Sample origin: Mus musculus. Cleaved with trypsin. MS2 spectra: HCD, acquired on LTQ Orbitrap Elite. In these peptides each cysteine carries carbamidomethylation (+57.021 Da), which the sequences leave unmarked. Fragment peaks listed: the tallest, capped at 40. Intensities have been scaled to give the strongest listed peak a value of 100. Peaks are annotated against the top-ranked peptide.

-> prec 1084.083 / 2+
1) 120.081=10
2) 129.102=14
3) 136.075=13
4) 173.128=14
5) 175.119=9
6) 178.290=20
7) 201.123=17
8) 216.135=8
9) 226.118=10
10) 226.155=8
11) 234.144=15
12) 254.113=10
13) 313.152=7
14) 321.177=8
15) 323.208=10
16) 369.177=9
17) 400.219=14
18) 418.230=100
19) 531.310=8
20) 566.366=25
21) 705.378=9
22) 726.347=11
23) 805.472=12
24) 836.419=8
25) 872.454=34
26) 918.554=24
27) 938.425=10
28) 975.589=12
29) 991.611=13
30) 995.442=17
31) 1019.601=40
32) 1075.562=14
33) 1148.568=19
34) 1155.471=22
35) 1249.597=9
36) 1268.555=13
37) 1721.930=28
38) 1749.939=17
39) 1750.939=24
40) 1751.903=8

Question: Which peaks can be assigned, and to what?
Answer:
  234.144 y2 +SK
  321.177 y3 +S
  418.230 y4 +P
  531.310 y5 +L
  705.378 y7 +SS
  836.419 y8 +M
  1148.568 y11 +PQS
  1249.597 y12 +T
  805.472 b6
  918.554 b7 +L
  1019.601 b8 +T
  1749.939 b15
  129.102 y1-H2O
  216.135 y2-H2O
  400.219 y4-H2O
  991.611 a8
  1721.930 a15
  1075.562 precursor-NH3 2+
  173.128 int SL-CO
  201.123 int SL
  226.118 int PQ
  313.152 int PQS
  120.081 immonium F
  1750.939 b15 isotope

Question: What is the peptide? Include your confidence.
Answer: FRQFILLTPQSMSSLPSSK
Est. probability: 99%

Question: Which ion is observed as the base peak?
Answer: At m/z 418.230 the ion is y4, which denotes the last 4 residues (PSSK), charge 1+.

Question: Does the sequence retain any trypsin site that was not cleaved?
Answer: Count: 1. Location: after R2.

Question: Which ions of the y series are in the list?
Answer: y2, y3, y4, y5, y7, y8, y11 and y12.